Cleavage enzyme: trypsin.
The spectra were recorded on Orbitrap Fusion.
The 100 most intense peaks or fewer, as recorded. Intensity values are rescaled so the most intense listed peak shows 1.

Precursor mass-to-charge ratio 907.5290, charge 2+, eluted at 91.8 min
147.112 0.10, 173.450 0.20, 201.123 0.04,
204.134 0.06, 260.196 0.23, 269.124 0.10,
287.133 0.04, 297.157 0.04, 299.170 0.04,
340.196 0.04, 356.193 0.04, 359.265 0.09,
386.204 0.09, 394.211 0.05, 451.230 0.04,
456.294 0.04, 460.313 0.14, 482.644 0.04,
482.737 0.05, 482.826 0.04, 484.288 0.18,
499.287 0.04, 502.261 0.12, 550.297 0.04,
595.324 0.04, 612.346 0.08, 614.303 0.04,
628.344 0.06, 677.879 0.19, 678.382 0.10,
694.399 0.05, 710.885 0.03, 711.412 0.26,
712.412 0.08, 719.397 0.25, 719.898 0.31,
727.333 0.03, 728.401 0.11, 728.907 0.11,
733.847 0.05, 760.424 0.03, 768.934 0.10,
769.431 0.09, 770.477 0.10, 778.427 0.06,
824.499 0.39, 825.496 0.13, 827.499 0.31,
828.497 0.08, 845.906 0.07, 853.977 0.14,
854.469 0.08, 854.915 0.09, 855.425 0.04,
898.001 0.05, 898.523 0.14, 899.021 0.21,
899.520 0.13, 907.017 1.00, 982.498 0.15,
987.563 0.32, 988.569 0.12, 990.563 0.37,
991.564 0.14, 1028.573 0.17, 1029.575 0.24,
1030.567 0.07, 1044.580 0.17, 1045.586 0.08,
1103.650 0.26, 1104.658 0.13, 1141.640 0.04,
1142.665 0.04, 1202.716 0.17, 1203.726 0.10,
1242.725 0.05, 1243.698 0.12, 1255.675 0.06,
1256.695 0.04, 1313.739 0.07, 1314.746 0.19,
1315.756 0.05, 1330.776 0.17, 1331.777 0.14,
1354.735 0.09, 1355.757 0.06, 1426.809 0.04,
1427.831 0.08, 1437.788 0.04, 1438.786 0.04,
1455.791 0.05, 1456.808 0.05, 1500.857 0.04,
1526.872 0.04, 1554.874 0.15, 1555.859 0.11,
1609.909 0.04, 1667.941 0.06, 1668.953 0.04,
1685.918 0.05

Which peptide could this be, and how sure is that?
1) KGQGIQVIYGPNVTVIK - 99%

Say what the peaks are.
147.112 y1 | 260.196 y2 | 359.265 y3 | 460.313 y4 | 770.477 y7 | 827.499 y8 | 990.563 y9 | 1103.650 y10 | 1202.716 y11 | 1330.776 y12 | 484.288 b5 | 612.346 b6 | 711.412 b7 | 824.499 b8 | 987.563 b9 | 1044.580 b10 | 1141.640 b11 | 1255.675 b12 | 628.344 b12^2 | 1354.735 b13 | 677.879 b13^2 | 1455.791 b14 | 728.401 b14^2 | 1554.874 b15 | 1667.941 b16 | 1313.739 y12-NH3 | 297.157 b3-NH3 | 595.324 b6-NH3 | 1437.788 b14-H2O | 719.397 b14-H2O^2 | 719.898 b14-NH3^2 | 768.934 b15-H2O^2 | 456.294 a5 | 1526.872 a15 | 898.523 precursor-H2O^2 | 899.021 precursor-NH3^2 | 201.123 int VT | 269.124 int GPN | 299.170 int QGI | 356.193 int GQGI | 678.382 b13^2+i | 712.412 b7+i | 728.907 b14^2+i | 769.431 b15-H2O^2+i | 825.496 b8+i | 828.497 y8+i | 899.520 precursor-NH3^2+i | 988.569 b9+i | 991.564 y9+i | 1045.586 b10+i | 1104.658 y10+i | 1203.726 y11+i | 1331.777 y12+i | 1438.786 b14-H2O+i | 1668.953 b16+i
Likely co-fragmented peptide: GTQVIATIPSREELLGK (2+, m/z 906.51): 204.134 y2 | 287.133 b3 | 386.204 b4 | 499.287 b5 | 1028.573 y9